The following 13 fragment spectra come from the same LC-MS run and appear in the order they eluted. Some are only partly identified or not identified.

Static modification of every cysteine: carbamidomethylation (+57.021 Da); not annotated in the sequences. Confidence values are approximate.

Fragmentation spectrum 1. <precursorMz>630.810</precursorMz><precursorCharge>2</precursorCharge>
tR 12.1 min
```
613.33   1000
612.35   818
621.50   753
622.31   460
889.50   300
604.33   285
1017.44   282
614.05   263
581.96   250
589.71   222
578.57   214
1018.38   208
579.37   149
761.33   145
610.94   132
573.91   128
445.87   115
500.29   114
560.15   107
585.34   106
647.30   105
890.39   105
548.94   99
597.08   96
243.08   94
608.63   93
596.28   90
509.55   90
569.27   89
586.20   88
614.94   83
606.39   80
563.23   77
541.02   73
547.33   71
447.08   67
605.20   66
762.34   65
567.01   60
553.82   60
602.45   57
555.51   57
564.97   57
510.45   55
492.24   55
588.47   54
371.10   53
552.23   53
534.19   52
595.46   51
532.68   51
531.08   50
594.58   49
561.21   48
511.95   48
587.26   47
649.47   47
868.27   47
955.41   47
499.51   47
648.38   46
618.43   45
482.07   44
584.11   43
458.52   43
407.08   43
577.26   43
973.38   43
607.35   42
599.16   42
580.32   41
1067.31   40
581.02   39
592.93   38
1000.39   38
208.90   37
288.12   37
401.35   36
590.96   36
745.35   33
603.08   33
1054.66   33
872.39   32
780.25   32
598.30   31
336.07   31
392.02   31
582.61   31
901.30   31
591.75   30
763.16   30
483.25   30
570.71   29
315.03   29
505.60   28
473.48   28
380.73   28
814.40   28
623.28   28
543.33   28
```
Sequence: NQQQNSNSALR at M+1, 0.99
Molecular formula: C48H82N20O20
Fragment matches: b2 243.08, y2 288.12, b3 371.10, b4-NH3 482.07, y9^2+ 509.55, y5 560.15, y5 13C 561.21, b5-NH3 596.28, b5 613.33, precursor-H2O^2+ 621.50, y6 647.30, y6 13C 648.38, y7 761.33, y7 13C 762.34, b7 814.40, y8-NH3 872.39, y8 889.50, y8 13C 890.39, b8 901.30, b9-NH3 955.41, y9-NH3 1000.39, y9 1017.44, y9 13C 1018.38

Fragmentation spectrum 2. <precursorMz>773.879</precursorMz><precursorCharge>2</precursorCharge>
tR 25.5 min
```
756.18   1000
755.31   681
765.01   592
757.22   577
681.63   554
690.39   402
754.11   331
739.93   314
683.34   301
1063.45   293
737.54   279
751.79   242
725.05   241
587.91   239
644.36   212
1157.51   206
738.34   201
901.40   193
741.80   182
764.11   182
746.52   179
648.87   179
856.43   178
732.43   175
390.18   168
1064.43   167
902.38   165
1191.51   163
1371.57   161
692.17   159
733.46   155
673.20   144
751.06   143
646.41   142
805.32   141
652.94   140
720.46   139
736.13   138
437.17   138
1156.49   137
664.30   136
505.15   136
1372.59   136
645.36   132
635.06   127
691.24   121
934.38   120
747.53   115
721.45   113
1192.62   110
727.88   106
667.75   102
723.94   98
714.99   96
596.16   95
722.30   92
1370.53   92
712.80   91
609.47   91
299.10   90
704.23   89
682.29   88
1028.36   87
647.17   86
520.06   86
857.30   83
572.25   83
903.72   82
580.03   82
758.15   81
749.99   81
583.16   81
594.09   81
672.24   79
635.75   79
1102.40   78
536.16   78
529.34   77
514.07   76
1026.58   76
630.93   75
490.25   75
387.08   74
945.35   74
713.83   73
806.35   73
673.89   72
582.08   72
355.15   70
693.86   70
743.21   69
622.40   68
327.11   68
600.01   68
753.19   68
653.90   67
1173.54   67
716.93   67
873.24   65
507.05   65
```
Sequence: ALGLQEEDGKDTNR at M+1, 0.99
Molecular formula: C62H104N20O26
Fragment matches: b4 355.15, y3 390.18, y4 505.15, y11^2+ 652.94, y12^2+ 681.63, y6 690.39, y6 13C 691.24, y7 805.32, y7 13C 806.35, b8 856.43, b8 13C 857.30, y8 934.38, y9 1063.45, y9 13C 1064.43, b11 1156.49, y10-H2O 1173.54, y10 1191.51, y10 13C 1192.62, b13 1371.57, b13 13C 1372.59

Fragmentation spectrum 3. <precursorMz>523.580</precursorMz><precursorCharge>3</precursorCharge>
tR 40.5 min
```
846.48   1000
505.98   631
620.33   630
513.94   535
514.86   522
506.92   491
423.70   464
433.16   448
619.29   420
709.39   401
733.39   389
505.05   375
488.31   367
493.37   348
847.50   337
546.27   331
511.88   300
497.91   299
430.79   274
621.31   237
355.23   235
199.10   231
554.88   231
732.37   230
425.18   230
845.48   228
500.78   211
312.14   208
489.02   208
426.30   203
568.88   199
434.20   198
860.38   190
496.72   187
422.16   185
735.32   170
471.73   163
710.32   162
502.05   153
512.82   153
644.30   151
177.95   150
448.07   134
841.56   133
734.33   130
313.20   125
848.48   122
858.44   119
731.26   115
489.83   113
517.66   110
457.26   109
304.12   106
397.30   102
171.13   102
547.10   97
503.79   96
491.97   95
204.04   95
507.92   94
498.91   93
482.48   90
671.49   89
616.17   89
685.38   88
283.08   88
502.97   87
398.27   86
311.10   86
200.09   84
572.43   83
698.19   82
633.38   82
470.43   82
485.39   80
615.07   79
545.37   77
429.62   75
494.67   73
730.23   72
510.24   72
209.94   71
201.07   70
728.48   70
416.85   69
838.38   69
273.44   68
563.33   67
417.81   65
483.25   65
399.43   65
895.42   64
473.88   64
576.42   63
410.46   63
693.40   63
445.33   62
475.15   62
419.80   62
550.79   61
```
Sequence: LKDDQMEYLEER, 0.99
Molecular formula: C66H105N17O25S
Fragment matches: y2 304.12, y6^2+ 419.80, b7^2+ 430.79, y3 433.16, y7^2+ 485.39, precursor-H2O^3+ 517.66, y4 546.27, y4 13C 547.10, b9^2+ 568.88, b10^2+ 633.38, y5 709.39, y5 13C 710.32, y11^2+ 728.48, b6 731.26, y6 838.38, b7 860.38

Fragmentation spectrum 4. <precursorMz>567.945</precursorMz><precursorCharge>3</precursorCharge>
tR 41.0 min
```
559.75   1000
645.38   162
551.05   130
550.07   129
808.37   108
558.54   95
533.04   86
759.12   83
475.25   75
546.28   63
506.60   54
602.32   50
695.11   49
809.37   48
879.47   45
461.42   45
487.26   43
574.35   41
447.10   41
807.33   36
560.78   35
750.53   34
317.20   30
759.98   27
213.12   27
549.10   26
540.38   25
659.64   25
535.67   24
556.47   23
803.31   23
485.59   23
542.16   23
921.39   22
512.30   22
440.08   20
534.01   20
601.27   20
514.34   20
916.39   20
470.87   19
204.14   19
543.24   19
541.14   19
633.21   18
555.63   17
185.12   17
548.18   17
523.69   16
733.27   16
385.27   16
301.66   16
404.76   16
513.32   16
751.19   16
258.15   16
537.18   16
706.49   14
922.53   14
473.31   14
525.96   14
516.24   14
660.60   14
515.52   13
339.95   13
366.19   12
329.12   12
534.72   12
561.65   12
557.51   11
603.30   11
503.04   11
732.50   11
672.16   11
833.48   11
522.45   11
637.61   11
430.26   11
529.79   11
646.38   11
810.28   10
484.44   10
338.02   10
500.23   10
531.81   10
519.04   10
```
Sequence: ALQNFTGHVMPNTDR at M+1, 0.99
Molecular formula: C72H113N23O23S
Fragment matches: y4-H2O 487.26, b10^2+ 550.07, b5 574.35, y5 602.32, y5 13C 603.30, y12^2+ 695.11, y13^2+ 759.12

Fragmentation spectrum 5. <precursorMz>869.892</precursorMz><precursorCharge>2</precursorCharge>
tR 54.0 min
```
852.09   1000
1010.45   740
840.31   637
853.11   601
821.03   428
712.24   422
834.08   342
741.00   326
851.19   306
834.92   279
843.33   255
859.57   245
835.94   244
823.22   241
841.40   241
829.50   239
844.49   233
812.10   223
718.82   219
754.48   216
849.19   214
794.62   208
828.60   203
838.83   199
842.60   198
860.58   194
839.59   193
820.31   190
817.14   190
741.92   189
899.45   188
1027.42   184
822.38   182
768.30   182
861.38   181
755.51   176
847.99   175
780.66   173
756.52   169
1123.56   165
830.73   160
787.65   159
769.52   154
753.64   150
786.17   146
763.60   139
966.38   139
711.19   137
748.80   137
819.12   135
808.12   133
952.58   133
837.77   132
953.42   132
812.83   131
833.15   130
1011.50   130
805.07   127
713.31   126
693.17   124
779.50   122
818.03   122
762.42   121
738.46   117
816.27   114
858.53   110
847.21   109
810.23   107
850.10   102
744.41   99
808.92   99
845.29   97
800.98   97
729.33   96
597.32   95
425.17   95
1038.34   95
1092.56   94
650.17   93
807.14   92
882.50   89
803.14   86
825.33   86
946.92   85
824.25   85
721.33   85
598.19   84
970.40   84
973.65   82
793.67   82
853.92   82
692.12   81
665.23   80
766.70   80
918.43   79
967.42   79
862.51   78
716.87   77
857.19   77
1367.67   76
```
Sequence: ELEDEIGIQN(deam)GDSYR, 0.98
Molecular formula: C72H111N19O31
Fragment matches: y3 425.17, y5 597.32, y6 712.24, y6 13C 713.31, b6 729.33, b7-H2O 768.30, y7 840.31, y7 13C 841.40, b8 899.45, y9 1010.45, y9 13C 1011.50, b9 1027.42, y10 1123.56, y12 1367.67

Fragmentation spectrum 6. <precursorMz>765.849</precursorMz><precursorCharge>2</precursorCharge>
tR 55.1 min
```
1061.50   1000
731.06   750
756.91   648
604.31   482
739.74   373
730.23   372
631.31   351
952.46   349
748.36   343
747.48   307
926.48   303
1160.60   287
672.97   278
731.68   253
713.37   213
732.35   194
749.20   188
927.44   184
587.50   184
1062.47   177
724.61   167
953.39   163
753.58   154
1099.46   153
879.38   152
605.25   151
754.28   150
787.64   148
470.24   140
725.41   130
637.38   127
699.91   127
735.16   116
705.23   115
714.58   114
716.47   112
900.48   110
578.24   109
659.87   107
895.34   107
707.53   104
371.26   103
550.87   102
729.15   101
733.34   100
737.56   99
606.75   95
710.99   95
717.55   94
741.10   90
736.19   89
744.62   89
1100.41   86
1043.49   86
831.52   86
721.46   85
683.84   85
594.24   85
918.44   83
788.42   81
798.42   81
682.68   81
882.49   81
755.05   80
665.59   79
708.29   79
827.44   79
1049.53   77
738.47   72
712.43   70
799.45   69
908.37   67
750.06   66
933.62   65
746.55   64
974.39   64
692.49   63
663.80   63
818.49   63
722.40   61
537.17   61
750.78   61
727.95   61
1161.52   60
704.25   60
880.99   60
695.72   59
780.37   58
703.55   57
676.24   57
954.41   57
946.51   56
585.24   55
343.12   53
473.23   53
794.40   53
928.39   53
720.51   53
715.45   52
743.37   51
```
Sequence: GEMLFGYQPCATR at M+1, 0.99
Molecular formula: C66H100N18O20S2
Fragment matches: b5 578.24, y5 604.31, y5 13C 605.25, y6 732.35, y6 13C 733.34, b7-H2O 780.37, b7 798.42, y7 895.34, b8-H2O 908.37, b8 926.48, b8 13C 927.44, y8 952.46, y8 13C 953.39, y9 1099.46, y9 13C 1100.41

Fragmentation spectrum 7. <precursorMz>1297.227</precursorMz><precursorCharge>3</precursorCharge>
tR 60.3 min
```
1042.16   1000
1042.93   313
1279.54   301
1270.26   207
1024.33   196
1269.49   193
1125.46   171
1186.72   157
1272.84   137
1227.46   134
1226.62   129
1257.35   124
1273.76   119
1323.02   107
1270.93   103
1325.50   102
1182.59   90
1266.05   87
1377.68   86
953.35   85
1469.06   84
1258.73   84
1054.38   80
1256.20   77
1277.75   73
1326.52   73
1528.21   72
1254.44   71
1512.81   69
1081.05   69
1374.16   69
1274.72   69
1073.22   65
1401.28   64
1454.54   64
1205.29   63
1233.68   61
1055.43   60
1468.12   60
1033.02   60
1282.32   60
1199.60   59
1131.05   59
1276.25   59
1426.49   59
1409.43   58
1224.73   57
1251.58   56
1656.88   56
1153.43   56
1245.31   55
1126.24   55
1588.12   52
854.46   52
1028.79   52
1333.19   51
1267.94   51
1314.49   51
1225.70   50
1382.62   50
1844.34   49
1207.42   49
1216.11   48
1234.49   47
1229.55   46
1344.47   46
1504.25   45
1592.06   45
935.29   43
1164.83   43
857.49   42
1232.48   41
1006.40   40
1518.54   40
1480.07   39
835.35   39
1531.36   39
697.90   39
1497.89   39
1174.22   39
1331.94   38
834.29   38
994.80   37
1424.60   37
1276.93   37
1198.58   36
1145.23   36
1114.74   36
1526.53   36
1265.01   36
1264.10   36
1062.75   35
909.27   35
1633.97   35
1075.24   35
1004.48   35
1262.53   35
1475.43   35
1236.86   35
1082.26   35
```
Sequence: KEGEDFQPAADGGVDM(ox)YGYSTETVVTATGNEGEYER at M+1, 0.90
Molecular formula: C164H242N42O66S
Fragment matches: b7 834.29, y8 953.35, b19^2+ 1024.33, y9 1054.38, y10 1125.46, b22^2+ 1182.59, y11 1226.62, b12-H2O 1227.46, y24^2+ or b25-H2O^2+ 1323.02, y12 1325.50, y12 13C 1326.52, b26^2+ 1382.62, y13 1424.60, b28^2+ 1469.06, y29^2+ 1528.21

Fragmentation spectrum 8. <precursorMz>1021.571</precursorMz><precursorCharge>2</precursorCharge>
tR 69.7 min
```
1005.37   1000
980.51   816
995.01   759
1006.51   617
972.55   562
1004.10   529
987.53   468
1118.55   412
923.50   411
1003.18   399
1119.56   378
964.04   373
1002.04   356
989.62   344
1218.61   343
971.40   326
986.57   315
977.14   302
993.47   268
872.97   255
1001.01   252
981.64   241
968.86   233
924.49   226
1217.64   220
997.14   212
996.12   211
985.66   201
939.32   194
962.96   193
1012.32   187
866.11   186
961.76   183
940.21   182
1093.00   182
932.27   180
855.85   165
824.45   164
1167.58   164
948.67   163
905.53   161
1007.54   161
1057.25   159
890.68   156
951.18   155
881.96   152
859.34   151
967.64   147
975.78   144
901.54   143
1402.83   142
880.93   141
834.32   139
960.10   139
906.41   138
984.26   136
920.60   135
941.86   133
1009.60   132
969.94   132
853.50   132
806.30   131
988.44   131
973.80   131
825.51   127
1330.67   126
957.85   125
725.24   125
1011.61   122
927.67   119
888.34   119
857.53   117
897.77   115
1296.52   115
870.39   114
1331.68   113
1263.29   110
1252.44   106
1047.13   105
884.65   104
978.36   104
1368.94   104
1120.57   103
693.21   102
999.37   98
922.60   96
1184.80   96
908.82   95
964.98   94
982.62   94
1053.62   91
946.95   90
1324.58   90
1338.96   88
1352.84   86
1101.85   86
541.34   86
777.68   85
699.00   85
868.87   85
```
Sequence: LPSVNEAIVIPTQVNYVGK at M+1, 0.40; LPSVNEAIVIPTQVN(deam)YVGK, 0.15; LPSVNEAIVIPTQ(deam)VNYVGK, 0.05; other, 0.40
Fragment matches under the best match: b7-H2O 693.21, b8-H2O 806.30, b8 824.45, b9-H2O 905.53, b9 923.50, b9 13C 924.49, y9 1005.37, y9 13C 1006.51, y10 1118.55, y11 1217.64, y12 1330.67, y12 13C 1331.68

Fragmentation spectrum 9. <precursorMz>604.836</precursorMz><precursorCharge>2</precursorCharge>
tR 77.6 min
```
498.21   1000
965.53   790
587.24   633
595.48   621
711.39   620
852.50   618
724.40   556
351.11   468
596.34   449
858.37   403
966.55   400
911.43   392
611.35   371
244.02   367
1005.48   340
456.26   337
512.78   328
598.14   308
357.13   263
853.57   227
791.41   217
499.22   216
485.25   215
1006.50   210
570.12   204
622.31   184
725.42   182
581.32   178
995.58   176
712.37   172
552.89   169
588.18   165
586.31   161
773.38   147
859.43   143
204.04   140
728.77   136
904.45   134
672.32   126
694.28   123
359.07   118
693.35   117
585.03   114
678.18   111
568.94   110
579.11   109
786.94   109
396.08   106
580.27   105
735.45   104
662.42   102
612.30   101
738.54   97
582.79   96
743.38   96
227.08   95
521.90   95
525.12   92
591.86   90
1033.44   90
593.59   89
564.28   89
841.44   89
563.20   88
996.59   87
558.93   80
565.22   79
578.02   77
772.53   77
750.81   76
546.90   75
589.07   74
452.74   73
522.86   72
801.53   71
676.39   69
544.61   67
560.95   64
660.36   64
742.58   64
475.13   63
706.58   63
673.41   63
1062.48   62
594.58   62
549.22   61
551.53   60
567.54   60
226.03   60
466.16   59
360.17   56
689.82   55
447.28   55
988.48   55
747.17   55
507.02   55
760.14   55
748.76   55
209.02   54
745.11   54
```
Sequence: DQLQILFFGK, 0.99
Molecular formula: C58H89N13O15
Fragment matches: y2 204.04, b2-H2O 226.03, b2-NH3 227.08, b2 244.02, y3 351.11, b3 357.13, b4 485.25, y4 498.21, y4 13C 499.22, b5-NH3 581.32, precursor-H2O^2+ 595.48, b5 598.14, y5 611.35, y5 13C 612.30, b6-H2O 693.35, b6-NH3 694.28, b6 711.39, b6 13C 712.37, y6 724.40, y6 13C 725.42, b7-NH3 841.44, y7 852.50, y7 13C 853.57, b7 858.37, b7 13C 859.43, y8 965.53, y8 13C 966.55, b8-NH3 988.48, b8 1005.48, b8 13C 1006.50, b9 1062.48

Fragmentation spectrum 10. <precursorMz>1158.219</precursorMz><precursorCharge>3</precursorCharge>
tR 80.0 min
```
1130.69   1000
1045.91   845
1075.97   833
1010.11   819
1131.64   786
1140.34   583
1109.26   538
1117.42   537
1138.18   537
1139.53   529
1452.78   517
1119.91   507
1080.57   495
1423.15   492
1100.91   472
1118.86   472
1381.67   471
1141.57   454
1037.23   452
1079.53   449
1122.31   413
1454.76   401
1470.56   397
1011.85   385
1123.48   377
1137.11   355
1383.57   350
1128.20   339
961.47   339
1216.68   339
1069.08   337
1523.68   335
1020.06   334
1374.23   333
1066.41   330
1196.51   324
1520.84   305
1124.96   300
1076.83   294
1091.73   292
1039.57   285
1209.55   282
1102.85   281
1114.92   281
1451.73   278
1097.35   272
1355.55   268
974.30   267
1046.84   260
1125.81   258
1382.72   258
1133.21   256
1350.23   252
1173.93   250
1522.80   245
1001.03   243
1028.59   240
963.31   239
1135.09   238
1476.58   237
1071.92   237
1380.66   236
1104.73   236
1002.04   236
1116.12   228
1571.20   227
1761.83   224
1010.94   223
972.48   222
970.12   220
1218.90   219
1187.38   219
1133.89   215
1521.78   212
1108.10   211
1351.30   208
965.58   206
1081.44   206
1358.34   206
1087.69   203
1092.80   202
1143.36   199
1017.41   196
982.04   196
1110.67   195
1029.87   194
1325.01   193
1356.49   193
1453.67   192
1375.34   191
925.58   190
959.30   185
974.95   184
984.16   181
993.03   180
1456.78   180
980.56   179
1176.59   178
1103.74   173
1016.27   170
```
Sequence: DYTLAHAPFSGSSNAGGQWAAGDEPLYYIVSPK at M+3, 0.85; other, 0.15
Molecular formula: C158H225N39O50
Fragment matches: y8-NH3 or b19-H2O^2+ 965.58, b20^2+ 1010.11, y19^2+ 1011.85, b21^2+ 1045.91, y9 1079.53, b24^2+ 1196.51, y12 1380.66, y13 1451.73, b29^2+ 1520.84, y14 1522.80, b18 1761.83

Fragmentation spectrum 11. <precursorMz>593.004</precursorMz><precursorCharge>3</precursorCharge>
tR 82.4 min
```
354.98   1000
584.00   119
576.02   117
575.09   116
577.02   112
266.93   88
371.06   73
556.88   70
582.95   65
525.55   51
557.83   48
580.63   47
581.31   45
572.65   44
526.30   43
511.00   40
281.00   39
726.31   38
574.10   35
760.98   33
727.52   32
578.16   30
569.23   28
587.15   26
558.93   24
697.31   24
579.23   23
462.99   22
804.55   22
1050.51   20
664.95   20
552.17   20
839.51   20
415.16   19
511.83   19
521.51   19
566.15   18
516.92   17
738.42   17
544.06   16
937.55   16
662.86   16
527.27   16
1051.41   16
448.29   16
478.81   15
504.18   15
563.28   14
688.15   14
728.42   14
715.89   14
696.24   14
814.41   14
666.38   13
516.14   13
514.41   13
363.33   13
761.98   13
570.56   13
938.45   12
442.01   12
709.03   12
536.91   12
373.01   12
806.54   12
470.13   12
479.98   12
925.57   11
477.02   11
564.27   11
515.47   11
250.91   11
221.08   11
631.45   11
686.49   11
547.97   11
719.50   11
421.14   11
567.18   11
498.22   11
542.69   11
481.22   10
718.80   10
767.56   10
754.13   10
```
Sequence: IGLVSQEPLLFMTSIK at M+1, 0.95
Molecular formula: C82H138N18O23S
Fragment matches: y9^2+ 525.55, b12^2+ 664.95, y12^2+ 697.31, y6 726.31, y7 839.51, b10 1050.51, b10 13C 1051.41

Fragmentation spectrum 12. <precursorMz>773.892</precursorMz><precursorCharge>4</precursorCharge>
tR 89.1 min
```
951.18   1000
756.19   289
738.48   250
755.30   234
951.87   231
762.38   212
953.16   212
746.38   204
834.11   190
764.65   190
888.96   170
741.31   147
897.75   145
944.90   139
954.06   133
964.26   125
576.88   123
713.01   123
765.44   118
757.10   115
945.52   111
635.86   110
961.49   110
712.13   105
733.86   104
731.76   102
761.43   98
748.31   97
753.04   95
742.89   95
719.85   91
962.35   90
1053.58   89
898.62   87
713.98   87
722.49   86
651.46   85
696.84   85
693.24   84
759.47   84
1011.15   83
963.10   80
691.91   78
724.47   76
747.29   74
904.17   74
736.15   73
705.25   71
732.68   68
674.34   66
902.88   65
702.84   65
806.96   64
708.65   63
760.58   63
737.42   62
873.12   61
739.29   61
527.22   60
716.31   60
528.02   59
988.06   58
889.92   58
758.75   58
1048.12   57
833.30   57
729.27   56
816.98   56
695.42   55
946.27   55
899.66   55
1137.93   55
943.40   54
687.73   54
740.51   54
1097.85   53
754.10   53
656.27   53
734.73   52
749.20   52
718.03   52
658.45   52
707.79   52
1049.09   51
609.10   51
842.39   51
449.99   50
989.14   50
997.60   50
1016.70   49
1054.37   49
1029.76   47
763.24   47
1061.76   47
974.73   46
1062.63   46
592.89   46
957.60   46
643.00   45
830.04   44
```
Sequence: LQWDEVQATVQQIQGIFHQCLAVHDK at M+1, 0.75; other, 0.25
Fragment matches: y12^2+ 713.01, y7 842.39, y15^2+ 897.75, y24^3+ 951.18, y16^2+ 961.49, y17^2+ 1011.15

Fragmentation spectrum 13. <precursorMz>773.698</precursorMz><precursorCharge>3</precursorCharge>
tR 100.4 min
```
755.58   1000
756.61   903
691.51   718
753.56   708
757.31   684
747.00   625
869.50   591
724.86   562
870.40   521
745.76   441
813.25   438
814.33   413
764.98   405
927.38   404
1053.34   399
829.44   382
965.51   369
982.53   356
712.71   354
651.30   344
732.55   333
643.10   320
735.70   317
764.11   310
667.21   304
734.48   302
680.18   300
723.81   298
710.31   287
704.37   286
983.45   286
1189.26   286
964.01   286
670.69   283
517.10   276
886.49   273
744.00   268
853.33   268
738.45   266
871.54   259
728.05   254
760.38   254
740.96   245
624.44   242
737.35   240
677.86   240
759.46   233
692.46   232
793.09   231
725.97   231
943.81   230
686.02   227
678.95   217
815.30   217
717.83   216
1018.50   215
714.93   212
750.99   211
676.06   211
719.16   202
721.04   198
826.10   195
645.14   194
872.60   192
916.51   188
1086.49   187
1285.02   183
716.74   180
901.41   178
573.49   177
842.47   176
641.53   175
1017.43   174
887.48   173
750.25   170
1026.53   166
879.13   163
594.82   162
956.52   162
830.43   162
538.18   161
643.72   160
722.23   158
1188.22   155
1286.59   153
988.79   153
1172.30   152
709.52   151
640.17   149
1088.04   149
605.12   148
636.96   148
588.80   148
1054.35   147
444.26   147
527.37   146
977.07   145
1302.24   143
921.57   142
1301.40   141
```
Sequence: SDM(ox)ECYQEEIFGPVLLLMK at M+1, 0.20; SDMECYQEEIFGPVLLLM(ox)K at M+1, 0.15; other, 0.65
Fragment matches under the best match: b9^2+ 594.82, b10^2+ 651.30, b11^2+ 724.86, b12^2+ 753.56, b18^2+ 1086.49, b10 1301.40, b10 13C 1302.24

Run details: Digested with trypsin. Peptides were fragmented with CID. Fragment m/z values are accurate only to about 0.5.